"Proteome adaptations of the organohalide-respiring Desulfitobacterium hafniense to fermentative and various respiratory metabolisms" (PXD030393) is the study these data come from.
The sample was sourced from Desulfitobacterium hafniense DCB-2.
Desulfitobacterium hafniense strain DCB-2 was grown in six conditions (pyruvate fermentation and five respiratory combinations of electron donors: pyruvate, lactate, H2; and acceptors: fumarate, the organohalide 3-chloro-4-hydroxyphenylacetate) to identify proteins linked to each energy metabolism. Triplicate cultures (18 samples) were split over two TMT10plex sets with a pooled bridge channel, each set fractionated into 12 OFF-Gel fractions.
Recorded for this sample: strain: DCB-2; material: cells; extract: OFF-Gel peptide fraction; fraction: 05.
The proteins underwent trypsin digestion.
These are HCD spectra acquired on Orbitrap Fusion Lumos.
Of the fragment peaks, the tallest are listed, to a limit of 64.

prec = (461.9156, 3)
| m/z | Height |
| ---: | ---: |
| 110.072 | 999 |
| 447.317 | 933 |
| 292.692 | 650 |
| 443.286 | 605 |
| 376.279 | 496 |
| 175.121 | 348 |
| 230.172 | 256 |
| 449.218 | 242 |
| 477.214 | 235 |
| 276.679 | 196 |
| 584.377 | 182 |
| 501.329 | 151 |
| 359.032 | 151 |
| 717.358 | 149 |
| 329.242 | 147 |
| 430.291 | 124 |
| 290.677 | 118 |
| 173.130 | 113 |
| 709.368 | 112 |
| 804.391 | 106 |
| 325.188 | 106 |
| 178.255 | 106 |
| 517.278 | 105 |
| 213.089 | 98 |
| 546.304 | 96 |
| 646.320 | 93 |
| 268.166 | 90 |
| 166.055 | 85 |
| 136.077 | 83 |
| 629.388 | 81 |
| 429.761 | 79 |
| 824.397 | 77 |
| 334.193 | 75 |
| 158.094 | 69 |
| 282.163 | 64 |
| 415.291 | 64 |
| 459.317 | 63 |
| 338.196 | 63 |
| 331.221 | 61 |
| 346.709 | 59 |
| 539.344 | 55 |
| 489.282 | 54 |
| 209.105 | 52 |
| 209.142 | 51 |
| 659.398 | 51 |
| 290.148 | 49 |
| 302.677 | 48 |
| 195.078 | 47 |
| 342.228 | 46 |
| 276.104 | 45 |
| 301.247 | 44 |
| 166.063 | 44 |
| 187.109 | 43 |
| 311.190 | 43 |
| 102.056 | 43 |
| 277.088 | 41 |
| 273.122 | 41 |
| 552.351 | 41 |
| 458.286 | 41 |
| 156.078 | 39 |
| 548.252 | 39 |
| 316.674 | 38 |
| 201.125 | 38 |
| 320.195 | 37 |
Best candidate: (tmt)-VNHSAENLDR, probability 0.99
Modifications: a TMT 6/10/11-plex tag on the N-terminus | Molecular formula: C54[13C]4H95N18[15N]O20 | Calculated monoisotopic mass: 1382.7105 Da | Precursor mass error: +10.4 ppm | Explained intensity: 39% | Bond coverage: 8 of 9 | Neutral mass: 1382.725 Da | Stretches of unproven order: N7-L8
Interpreted peaks:
| m/z | ion |
|---|---|
| 102.06 | E immonium |
| 110.07 | H immonium |
| 158.09 | y1-NH3+ |
| 175.12 | y1+ |
| 230.17 | intact tag |
| 273.12 | y2-NH3+ |
| 282.16 | b3-NH3++ |
| 290.15 | y2+ |
| 290.68 | b3++ |
| 301.25 | a1+ |
| 325.19 | b4-H2O++ |
| 329.24 | b1+ |
| 334.19 | b4++ |
| 415.29 | a2+ |
| 443.29 | b2+ |
| 517.28 | y4+ |
| 552.35 | a3+ |
| 646.32 | y5+ |
| 717.36 | y6+ |
| 804.39 | y7+ |